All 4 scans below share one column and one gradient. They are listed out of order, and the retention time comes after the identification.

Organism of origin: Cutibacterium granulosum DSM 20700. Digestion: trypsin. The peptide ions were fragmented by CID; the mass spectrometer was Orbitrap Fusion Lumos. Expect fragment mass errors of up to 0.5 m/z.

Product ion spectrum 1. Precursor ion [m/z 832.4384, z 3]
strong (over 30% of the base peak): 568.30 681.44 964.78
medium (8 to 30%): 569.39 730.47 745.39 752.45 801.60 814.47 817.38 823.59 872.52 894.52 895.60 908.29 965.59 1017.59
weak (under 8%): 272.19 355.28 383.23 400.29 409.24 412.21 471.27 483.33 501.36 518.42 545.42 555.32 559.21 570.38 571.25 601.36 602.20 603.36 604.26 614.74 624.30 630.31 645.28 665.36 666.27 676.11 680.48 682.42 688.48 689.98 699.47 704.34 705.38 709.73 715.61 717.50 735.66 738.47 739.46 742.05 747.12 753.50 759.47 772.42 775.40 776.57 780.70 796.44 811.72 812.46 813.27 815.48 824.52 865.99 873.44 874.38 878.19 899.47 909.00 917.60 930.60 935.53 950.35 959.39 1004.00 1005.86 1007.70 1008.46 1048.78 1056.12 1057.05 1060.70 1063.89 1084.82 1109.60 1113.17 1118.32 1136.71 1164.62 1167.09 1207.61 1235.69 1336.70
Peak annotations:
272.19 y2
471.27 y4
568.30 y5
681.44 y6
752.45 y7
823.59 y8
894.52 y9
1007.70 y10
1136.71 y11
680.48 b13(2+)
801.60 b15(2+)
872.52 b17(2+)
908.29 b18(2+)
964.78 b19(2+)
569.39 y5 13C
682.42 y6 13C
753.50 y7 13C
824.52 y8 13C
895.60 y9 13C
Peptide candidates:
#1 PAVDHRPSDAELAEIAAALPAQPR	0.99
Eluted at 55.0 min

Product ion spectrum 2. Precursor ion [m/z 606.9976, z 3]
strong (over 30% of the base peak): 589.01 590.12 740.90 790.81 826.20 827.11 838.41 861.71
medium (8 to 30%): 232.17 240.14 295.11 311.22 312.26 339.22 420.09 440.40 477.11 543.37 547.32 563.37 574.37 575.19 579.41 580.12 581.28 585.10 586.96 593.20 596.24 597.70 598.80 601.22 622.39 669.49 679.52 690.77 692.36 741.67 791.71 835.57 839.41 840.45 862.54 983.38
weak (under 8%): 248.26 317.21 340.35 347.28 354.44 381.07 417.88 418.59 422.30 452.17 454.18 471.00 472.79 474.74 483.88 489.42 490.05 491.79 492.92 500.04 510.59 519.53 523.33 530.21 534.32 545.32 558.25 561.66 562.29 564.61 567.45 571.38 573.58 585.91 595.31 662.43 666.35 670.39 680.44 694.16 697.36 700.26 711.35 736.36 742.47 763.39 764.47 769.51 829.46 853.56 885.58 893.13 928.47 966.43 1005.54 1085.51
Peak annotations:
420.09 y4
477.11 y5
838.41 y8
966.43 y9
483.88 y9(2+)
690.77 y14(2+)
740.90 y15(2+)
790.81 y16(2+)
826.20 y17(2+)
861.71 y18(2+)
240.14 b3
339.22 b4
440.40 b5
697.36 b8
853.56 b10
590.12 b13(2+)
622.39 y6-H2O
422.30 b5-H2O
311.22 a4
601.22 precursor-H2O(3+)
839.41 y8 13C
Peptide candidates:
#1 PAAVTGTVGVKPTYGGTSR	0.99
Eluted at 26.0 min

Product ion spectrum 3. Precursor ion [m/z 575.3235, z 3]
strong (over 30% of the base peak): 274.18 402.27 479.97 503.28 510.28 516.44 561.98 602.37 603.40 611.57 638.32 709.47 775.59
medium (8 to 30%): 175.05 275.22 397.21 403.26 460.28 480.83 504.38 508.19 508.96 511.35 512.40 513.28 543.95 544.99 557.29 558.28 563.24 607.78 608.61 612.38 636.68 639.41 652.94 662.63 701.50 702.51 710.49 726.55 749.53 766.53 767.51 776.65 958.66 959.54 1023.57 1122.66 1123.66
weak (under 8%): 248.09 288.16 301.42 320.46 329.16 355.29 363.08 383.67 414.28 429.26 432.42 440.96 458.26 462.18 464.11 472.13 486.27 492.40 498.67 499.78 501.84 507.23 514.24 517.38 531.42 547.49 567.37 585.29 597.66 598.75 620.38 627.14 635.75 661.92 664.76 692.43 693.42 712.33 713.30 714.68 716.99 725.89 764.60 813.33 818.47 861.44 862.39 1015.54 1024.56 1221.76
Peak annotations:
175.05 y1
274.18 y2
402.27 y3
503.28 y4
602.37 y5
701.50 y6
861.44 y7
958.66 y8
479.97 y8(2+)
1015.54 y9
508.19 y9(2+)
543.95 y10(2+)
607.78 y11(2+)
764.60 y14(2+)
397.21 b4
510.28 b5
638.32 b6
709.47 b7
432.42 b9(2+)
1023.57 b10
512.40 b10(2+)
1122.66 b11
561.98 b11(2+)
1221.76 b12
611.57 b12(2+)
661.92 b13(2+)
725.89 b14(2+)
775.59 b15(2+)
486.27 y4-NH3
492.40 b5-H2O
620.38 b6-H2O
692.43 b7-NH3
652.94 b13-H2O(2+)
766.53 b8 or b15-H2O(2+)
403.26 y3 13C
504.38 y4 13C
511.35 b5 13C
603.40 y5 13C
639.41 b6 13C
710.49 b7 13C
959.54 y8 13C
1024.56 b10 13C
Peptide candidates:
#1 PVTVIQAGPC(cam)VVTQVR	0.99
Eluted at 59.7 min

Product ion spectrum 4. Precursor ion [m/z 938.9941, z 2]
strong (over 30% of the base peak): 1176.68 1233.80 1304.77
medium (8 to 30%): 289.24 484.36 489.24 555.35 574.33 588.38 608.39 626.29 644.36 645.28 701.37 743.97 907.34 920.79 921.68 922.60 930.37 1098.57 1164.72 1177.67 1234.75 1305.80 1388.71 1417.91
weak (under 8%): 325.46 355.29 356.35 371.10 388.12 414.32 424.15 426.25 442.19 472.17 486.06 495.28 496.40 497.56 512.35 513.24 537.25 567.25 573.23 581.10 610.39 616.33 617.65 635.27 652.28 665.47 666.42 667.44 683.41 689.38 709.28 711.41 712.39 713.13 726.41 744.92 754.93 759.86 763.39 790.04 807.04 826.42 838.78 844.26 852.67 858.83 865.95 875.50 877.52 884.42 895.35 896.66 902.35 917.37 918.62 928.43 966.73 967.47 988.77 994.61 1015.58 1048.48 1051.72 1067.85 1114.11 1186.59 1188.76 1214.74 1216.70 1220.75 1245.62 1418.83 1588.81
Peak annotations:
289.24 y3
489.24 y5
588.38 y6
689.38 y7
1176.68 y11
1233.80 y12
1304.77 y13
1417.91 y14
573.23 b6
644.36 b7
701.37 b8
1188.76 b12
1388.71 b14
1588.81 b16
1216.70 y12-NH3
608.39 y12-H2O(2+)
442.19 b5-H2O
555.35 b6-H2O
626.29 b7-H2O
683.41 b8-H2O
616.33 a7
1177.67 y11 13C
1234.75 y12 13C
1305.80 y13 13C
1418.83 y14 13C
Peptide candidates:
#1 AESTAIAGPINYTVTVGGR	0.99
Eluted at 53.2 min